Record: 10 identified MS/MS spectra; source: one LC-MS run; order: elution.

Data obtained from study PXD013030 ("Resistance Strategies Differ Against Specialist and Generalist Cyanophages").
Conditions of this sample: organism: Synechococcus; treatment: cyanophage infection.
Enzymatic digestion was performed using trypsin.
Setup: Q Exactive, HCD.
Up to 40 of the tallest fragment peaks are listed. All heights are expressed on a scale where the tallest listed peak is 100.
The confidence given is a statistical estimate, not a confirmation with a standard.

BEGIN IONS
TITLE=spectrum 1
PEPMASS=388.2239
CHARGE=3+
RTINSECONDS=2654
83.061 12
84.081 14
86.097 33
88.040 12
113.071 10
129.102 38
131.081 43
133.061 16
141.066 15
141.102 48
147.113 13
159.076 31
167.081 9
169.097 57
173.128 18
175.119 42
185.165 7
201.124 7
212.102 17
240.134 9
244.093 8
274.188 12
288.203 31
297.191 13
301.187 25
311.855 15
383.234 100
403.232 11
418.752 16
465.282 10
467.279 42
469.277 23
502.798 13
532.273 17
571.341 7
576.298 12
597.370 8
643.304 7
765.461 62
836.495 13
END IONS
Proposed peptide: ASAPAPAKPAPGK, probability 99%
Monoisotopic mass: 1161.6506 Da
Bonds covered: 8 of 12
Precursor neutral mass: 1161.650 Da
Peak annotations:
- 84.08: immonium K-NH3
- 129.10: y1-H2O+
- 131.08: a2+
- 141.07: b2-H2O+
- 141.10: AP-CO internal
- 147.11: y1+
- 159.08: b2+
- 169.10: AP internal
- 212.10: b3-H2O+
- 240.13: APA internal
- 297.19: PAK internal
- 301.19: y3+
- 311.86: y10+++
- 383.23: y8++
- 418.75: y9++
- 465.28: PAPAK internal
- 467.28: y10++
- 469.28: y5+
- 502.80: y11++
- 597.37: y6+
- 765.46: y8+
- 836.50: y9+

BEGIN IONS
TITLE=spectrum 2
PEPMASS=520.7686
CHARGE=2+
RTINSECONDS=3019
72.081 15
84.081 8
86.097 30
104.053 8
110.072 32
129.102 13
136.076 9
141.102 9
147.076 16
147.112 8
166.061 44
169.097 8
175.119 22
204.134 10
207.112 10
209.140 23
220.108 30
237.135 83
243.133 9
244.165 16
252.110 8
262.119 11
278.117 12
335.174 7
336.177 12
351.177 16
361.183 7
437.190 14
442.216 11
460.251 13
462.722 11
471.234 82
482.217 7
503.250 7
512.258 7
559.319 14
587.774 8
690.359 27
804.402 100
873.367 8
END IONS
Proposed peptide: VHNMVVGER, probability 99%
Monoisotopic mass: 1039.5233 Da
Bonds covered: 7 of 8
Precursor neutral mass: 1039.523 Da
Peak annotations:
- 72.08: immonium V
- 104.05: immonium M
- 110.07: immonium H
- 175.12: y1+
- 209.14: a2+
- 237.14: b2+
- 252.11: HN internal
- 351.18: b3+
- 361.18: y3+
- 460.25: y4+
- 462.72: y8-NH3++
- 471.23: y8++
- 482.22: b4+
- 512.26: prec-NH3++
- 559.32: y5+
- 690.36: y6+
- 804.40: y7+

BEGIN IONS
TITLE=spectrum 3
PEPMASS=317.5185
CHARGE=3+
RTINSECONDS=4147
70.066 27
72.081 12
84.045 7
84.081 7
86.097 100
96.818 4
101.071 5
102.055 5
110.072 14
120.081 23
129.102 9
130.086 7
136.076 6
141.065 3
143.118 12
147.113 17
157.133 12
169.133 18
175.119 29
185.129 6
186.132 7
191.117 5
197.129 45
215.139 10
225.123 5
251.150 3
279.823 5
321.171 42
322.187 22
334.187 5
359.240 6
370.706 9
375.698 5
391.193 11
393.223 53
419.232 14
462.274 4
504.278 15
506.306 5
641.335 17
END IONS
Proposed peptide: LPVHLSER, probability 99%
Monoisotopic mass: 949.5345 Da
Bonds covered: 6 of 7
Precursor neutral mass: 949.534 Da
Peak annotations:
- 70.07: immonium P
- 72.08: immonium V
- 84.05: immonium E-H2O
- 86.10: immonium L/I
- 102.06: immonium E
- 110.07: immonium H
- 169.13: PV-CO internal
- 175.12: y1+
- 197.13: PV internal
- 251.15: HL internal
- 279.82: y7+++
- 321.17: y5++
- 334.19: PVH internal
- 370.71: y6++
- 391.19: y3+
- 419.23: y7++
- 504.28: y4+
- 641.34: y5+

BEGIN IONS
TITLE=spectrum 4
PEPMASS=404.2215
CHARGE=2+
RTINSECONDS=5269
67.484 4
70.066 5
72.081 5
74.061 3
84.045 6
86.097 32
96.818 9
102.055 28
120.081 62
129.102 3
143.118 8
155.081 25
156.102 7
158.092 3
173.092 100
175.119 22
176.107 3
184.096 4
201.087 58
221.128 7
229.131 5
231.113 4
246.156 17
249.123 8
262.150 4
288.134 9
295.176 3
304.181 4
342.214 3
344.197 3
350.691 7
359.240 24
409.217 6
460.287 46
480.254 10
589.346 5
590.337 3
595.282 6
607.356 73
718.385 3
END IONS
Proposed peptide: AEFTLAR, probability 99%
Monoisotopic mass: 806.4287 Da
Bonds covered: 5 of 6
Precursor neutral mass: 806.428 Da
Peak annotations:
- 74.06: immonium T
- 84.05: immonium E-H2O
- 86.10: immonium L/I
- 102.06: immonium E
- 120.08: immonium F
- 158.09: y1-NH3+
- 173.09: a2+
- 175.12: y1+
- 201.09: b2+
- 221.13: FT-CO internal
- 229.13: y2-NH3+
- 231.11: FT-H2O internal
- 246.16: y2+
- 249.12: FT internal
- 295.18: y5-H2O++
- 304.18: y5++
- 342.21: y3-NH3+
- 359.24: y3+
- 460.29: y4+
- 589.35: y5-H2O+
- 607.36: y5+
- 718.39: y6-H2O+

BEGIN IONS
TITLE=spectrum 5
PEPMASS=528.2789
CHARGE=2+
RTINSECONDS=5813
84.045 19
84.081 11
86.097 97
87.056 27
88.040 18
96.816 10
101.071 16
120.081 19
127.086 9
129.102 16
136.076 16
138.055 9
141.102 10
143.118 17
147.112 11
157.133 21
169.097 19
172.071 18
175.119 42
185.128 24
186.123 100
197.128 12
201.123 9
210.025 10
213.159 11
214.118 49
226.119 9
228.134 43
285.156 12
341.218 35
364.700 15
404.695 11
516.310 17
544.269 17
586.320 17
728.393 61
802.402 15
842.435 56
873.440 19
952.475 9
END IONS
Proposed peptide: NVNPDLLDR, probability 95%
Monoisotopic mass: 1054.5407 Da
Bonds covered: 4 of 8
Precursor neutral mass: 1054.543 Da
Peak annotations:
- 86.10: immonium L/I
- 87.06: a1+
- 88.04: immonium D
- 175.12: y1+
- 186.12: a2+
- 214.12: b2+
- 364.70: y6++
- 516.31: y4+
- 728.39: y6+
- 842.44: y7+

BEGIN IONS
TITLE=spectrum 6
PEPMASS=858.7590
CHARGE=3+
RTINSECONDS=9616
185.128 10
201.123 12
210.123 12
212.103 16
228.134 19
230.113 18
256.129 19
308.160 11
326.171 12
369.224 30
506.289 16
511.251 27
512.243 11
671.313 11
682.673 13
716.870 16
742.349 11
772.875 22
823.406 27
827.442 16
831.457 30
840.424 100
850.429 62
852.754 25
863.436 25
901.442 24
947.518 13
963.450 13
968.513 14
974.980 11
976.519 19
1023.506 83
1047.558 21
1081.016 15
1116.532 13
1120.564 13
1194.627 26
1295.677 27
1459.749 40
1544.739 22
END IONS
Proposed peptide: QTLADPFGVTPAEEQQLQDHPPR, probability 90%
Monoisotopic mass: 2573.2510 Da
Bonds covered: 10 of 22
Precursor neutral mass: 2573.255 Da
Peak annotations:
- 185.13: LA internal
- 201.12: VT internal
- 212.10: b2-H2O+
- 230.11: b2+
- 326.17: b3-NH3+
- 369.22: y3+
- 506.29: y4+
- 511.25: b5-H2O+
- 772.88: y13++
- 823.41: y14++
- 852.75: prec-H2O+++
- 901.44: y16++
- 974.98: y17++
- 1023.51: y18++
- 1081.02: y19++
- 1116.53: y20++
- 1544.74: y13+
Looks chimeric with: VGEHTFALAQQFVDR, 2+, precursor 859.43. Ions: b6+ 671.31, b7+ 742.35, y7+ 863.44, y8+ 976.52, y9+ 1047.56, y10+ 1194.63, y11+ 1295.68

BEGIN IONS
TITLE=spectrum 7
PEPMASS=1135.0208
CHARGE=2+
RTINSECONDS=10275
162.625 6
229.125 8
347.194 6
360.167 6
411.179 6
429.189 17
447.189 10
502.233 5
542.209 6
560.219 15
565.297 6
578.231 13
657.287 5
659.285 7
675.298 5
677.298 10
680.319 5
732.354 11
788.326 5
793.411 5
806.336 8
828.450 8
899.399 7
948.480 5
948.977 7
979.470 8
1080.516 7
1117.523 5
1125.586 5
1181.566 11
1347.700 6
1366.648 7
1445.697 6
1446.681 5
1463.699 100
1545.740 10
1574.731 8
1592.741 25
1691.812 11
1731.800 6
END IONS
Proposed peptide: EVMSMVEPGQTTGELDAFAEK, probability 99%
Monoisotopic mass: 2268.0290 Da
Bonds covered: 12 of 20
Precursor neutral mass: 2268.027 Da
Peak annotations:
- 347.19: y3+
- 447.19: b4+
- 560.22: b5-H2O+
- 565.30: y5+
- 578.23: b5+
- 659.29: b6-H2O+
- 677.30: b6+
- 680.32: y6+
- 732.35: y14++
- 788.33: b7-H2O+
- 793.41: y7+
- 806.34: b7+
- 979.47: y9+
- 1080.52: y10+
- 1181.57: y11+
- 1366.65: y13+
- 1445.70: y14-H2O+
- 1446.68: y14-NH3+
- 1463.70: y14+
- 1574.73: y15-H2O+
- 1592.74: y15+
- 1691.81: y16+

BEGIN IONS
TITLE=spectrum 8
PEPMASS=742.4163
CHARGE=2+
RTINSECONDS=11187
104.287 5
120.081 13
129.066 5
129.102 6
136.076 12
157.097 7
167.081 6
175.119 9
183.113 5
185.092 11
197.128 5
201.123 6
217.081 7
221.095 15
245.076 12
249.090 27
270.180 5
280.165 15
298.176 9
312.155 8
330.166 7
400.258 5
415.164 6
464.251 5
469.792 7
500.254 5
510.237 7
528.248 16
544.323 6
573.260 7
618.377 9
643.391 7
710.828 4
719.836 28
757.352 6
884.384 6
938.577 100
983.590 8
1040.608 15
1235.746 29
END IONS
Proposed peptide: M(+15.99)TPSIPVVVAGALGR, probability 90%
Monoisotopic mass: 1482.8228 Da
Bonds covered: 5 of 14
Precursor neutral mass: 1482.818 Da
Peak annotations:
- 129.07: AG internal
- 175.12: y1+
- 183.11: SI-H2O internal
- 185.09: b2-CH4SO+
- 197.13: PV internal
- 201.12: SI internal
- 221.10: a2+
- 249.09: b2+
- 270.18: VVA internal
- 280.17: PSI-H2O internal
- 298.18: PSI internal
- 415.16: b4-H2O+
- 469.79: y10++
- 528.25: b5-H2O+
- 544.32: y6+
- 618.38: y13++
- 643.39: y7+
- 938.58: y10+
- 1235.75: y13+

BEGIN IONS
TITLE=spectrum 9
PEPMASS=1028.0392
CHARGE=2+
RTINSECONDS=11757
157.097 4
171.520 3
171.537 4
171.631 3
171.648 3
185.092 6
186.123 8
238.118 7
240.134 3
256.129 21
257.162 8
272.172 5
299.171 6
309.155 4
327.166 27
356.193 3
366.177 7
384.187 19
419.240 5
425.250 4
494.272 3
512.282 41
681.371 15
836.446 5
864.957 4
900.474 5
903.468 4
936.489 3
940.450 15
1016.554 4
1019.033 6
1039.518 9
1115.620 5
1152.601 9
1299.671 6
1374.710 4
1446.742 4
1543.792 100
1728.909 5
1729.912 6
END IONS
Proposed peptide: SPAAGKPFFLVGSDYVFPR, probability 99%
Monoisotopic mass: 2054.0625 Da
Bonds covered: 13 of 18
Precursor neutral mass: 2054.064 Da
Peak annotations:
- 157.10: a2+
- 185.09: b2+
- 186.12: GK internal
- 238.12: b3-H2O+
- 240.13: PAA internal
- 256.13: b3+
- 257.16: AGK internal
- 272.17: y2+
- 299.17: a4+
- 309.16: b4-H2O+
- 327.17: b4+
- 356.19: a5+
- 366.18: b5-H2O+
- 384.19: b5+
- 419.24: y3+
- 425.25: PAAGK internal
- 494.27: b6-H2O+
- 512.28: b6+
- 681.37: y5+
- 836.45: y14++
- 864.96: y15++
- 900.47: y16++
- 903.47: b9+
- 940.45: y8+
- 1016.55: b10+
- 1019.03: prec-H2O++
- 1039.52: y9+
- 1115.62: b11+
- 1152.60: y10+
- 1299.67: y11+
- 1374.71: b14+
- 1446.74: y12+
- 1543.79: y13+
- 1728.91: y15+
- 1729.91: y15+ 13C

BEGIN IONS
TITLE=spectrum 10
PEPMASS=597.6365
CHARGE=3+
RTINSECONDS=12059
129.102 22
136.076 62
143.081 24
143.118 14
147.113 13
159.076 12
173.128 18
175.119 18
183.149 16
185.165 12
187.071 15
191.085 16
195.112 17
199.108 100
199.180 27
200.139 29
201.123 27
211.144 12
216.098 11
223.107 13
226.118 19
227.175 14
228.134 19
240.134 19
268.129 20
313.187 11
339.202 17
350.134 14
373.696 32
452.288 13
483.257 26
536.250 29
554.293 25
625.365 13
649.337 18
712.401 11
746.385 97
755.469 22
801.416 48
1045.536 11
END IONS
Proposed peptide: EQEVFIGELPLMTER, probability 90%
Monoisotopic mass: 1789.8920 Da
Bonds covered: 5 of 14
Precursor neutral mass: 1789.888 Da
Peak annotations:
- 175.12: y1+
- 373.70: y6++
- 536.25: y4+
- 649.34: y5+
- 746.39: b6+
- 1045.54: b9+